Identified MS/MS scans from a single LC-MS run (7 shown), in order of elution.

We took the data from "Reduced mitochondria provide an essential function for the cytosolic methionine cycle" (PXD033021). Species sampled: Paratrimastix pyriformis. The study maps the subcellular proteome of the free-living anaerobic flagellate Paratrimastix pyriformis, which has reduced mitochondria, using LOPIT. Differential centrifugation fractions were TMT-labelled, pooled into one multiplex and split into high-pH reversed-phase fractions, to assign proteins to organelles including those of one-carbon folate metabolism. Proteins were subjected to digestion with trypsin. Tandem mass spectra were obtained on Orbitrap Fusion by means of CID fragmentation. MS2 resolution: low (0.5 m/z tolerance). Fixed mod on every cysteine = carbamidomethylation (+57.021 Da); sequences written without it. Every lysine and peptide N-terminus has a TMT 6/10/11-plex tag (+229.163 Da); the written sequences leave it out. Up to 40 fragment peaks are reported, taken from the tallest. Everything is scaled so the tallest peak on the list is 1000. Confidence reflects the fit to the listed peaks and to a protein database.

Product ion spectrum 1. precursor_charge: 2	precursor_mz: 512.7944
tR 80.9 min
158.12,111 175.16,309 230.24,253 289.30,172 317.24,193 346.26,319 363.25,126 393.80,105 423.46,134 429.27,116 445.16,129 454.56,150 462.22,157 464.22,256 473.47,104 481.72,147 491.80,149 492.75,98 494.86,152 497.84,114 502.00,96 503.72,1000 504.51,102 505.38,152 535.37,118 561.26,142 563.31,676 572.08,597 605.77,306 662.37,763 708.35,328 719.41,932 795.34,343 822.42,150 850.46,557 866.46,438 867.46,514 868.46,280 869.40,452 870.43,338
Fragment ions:
- y(1) +R, 175.16
- y(3) +GM, 363.25
- y(4) +V, 462.22
- y(5) +V, 561.26
- y(6) +F, 708.35
- b(1) +S, 317.24
- b(2) +F, 464.22
- b(3) +V, 563.31
- b(4) +V, 662.37
- b(5) +G, 719.41
- b(6) +M, 850.46
- y(1)-NH3, 158.12
- y(4)-NH3, 445.16
- a(3), 535.37
- a(6), 822.42
- precursor-H2O^2, 503.72
Candidate peptides:
1. SFVVGMR [0.99]
Precursor error: +0.4 ppm
Measured neutral mass: 1023.574 Da

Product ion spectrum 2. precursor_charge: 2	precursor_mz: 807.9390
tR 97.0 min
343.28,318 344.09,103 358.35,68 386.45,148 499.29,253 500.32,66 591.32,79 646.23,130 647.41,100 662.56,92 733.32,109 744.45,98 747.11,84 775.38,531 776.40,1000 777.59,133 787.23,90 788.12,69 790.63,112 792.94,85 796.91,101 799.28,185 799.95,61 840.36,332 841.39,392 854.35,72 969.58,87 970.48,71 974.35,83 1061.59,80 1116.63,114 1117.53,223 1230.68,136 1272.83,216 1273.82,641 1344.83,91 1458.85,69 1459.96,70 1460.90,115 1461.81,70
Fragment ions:
- y(3) +APR, 343.28
- y(8), 840.36
- y(9) +E, 969.58
- y(10) +F, 1116.63
- b(2) +GV, 386.45
- b(3) +L, 499.29
- b(4) +F, 646.23
- b(5) +E, 775.38
- b(10), 1272.83
- b(6)-H2O, 854.35
- a(2), 358.35
- precursor-H2O^2, 799.28
- b(3) 13C, 500.32
Candidate peptides:
1. GVLFEPTSPDAPR [0.90]
Precursor error: +1.1 ppm
Measured neutral mass: 1613.863 Da

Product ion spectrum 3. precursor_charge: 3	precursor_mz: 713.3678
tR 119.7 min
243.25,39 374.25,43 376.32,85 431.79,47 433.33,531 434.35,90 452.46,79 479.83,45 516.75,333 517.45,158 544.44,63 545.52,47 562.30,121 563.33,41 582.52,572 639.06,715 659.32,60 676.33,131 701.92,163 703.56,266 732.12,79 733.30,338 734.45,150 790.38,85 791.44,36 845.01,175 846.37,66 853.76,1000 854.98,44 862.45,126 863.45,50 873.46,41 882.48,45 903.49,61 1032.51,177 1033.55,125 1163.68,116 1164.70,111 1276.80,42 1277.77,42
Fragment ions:
- y(1) +K, 376.32
- y(2) +G, 433.33
- y(3) +E, 562.30
- y(4) +N, 676.33
- y(5) +G, 733.30
- y(6) +E, 862.45
- y(6)^2, 431.79
- b(5), 790.38
- b(6) +L, 903.49
- b(7) +E, 1032.51
- b(7)^2, 516.75
- b(8) +M, 1163.68
- b(8)^2, 582.52
- b(9) +L, 1276.80
- b(9)^2, 639.06
- b(10)^2 +E, 703.56
- b(11)^2 +G, 732.12
- b(13)^2 +NE, 853.76
- y(3)-H2O, 544.44
- y(4)-NH3, 659.32
- y(2) 13C, 434.35
- y(3) 13C, 563.33
- y(5) 13C, 734.45
- b(5) 13C, 791.44
- y(6) 13C, 863.45
- b(7) 13C, 1033.55
Candidate peptides:
1. ISCAELEMLEGNEGK [0.99]
Precursor error: +0.7 ppm
Measured neutral mass: 2137.082 Da

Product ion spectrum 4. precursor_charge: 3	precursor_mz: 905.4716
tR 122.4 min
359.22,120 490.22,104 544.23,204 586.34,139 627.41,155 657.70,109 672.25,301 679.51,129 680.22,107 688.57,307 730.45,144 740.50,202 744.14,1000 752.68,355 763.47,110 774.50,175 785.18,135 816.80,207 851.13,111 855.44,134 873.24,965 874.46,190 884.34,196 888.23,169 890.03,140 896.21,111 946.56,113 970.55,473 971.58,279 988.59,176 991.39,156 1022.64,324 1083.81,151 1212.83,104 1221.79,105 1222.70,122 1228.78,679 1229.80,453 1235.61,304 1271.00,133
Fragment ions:
- y(3) +LAR, 359.22
- y(5) +GQ, 544.23
- y(6) +Q, 672.25
- y(7) +L, 785.18
- y(9) +GQ, 970.55
- b(2) +ME, 490.22
- b(5) +MAA, 763.47
- b(7) +DL, 991.39
- b(12)^2, 752.68
- b(13)^2 +Q, 816.80
- b(14)^2 +I, 873.24
- b(21)^2, 1235.61
- b(22)^2 +A, 1271.00
- y(9) 13C, 971.58
Candidate peptides:
1. MEMAADLGQQQAQIGQLQGQLAR [0.90]
Precursor error: +3.2 ppm
Measured neutral mass: 2713.393 Da

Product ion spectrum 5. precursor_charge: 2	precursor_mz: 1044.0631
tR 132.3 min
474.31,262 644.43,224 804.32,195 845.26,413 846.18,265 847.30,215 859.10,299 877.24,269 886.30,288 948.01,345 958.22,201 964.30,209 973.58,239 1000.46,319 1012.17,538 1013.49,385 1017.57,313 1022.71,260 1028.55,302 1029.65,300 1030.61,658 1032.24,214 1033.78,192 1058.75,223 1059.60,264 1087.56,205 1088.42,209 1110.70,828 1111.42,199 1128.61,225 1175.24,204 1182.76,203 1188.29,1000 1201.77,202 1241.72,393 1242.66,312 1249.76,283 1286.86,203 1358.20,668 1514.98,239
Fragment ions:
- y(7), 804.32
- y(10) +PAD, 1087.56
- y(11) +N, 1201.77
- b(2) +MI, 474.31
- b(4) +VA, 644.43
- b(6) +IE, 886.30
- b(7) +N, 1000.46
- y(9)-NH3, 973.58
Candidate peptides:
1. MIVAIENPADVCIVSAR [0.90]
Precursor error: -0.1 ppm
Measured neutral mass: 2086.112 Da

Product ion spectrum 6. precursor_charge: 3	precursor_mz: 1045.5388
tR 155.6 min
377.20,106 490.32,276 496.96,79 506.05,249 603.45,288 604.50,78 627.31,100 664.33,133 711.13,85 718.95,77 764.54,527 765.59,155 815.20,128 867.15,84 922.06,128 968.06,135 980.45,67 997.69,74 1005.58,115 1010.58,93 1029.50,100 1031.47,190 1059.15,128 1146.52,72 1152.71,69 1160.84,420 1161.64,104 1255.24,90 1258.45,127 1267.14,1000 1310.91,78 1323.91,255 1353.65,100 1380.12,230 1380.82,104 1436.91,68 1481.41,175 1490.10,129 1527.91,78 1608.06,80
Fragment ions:
- y(5), 627.31
- y(8) +QVR, 1010.58
- y(8)^2, 506.05
- y(11)^2 +MAD, 664.33
- y(13) +AE, 1527.91
- y(13)^2, 764.54
- y(16)^2 +SLD, 922.06
- y(20)^2, 1160.84
- y(24)^2, 1380.12
- b(1) +F, 377.20
- b(2) +L, 490.32
- b(3) +I, 603.45
- b(12), 1608.06
- b(16)^2, 1005.58
- b(8)-NH3, 1146.52
- b(3) 13C, 604.50
Candidate peptides:
1. FLIPDNYAESLDAEMADQVRPILER [0.90]
Precursor error: -0.4 ppm
Measured neutral mass: 3133.595 Da

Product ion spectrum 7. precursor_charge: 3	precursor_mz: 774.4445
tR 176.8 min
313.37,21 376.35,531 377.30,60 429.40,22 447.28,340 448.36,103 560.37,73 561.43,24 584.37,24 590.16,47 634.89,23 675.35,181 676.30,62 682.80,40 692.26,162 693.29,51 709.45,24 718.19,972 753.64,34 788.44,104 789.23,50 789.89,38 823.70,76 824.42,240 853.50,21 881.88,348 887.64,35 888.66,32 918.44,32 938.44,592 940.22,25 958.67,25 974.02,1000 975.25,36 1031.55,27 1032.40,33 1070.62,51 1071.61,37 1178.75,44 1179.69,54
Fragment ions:
- y(1) +K, 376.35
- y(2) +A, 447.28
- y(3) +L, 560.37
- y(4) +D, 675.35
- y(5) +L, 788.44
- y(6) +V, 887.64
- y(7) +A, 958.67
- b(4), 692.26
- b(6) +PE, 918.44
- b(7) +L, 1031.55
- b(8) +F, 1178.75
- b(11)^2 +GQA, 718.19
- b(13)^2 +VL, 824.42
- b(14)^2 +D, 881.88
- b(15)^2 +L, 938.44
- b(16)^2 +A, 974.02
- y(1) 13C, 377.30
- y(2) 13C, 448.36
- y(3) 13C, 561.43
- y(4) 13C, 676.30
- b(4) 13C, 693.29
Candidate peptides:
1. YDLAPELFGQAVLDLAK [0.99]
Precursor error: +1.4 ppm
Measured neutral mass: 2320.312 Da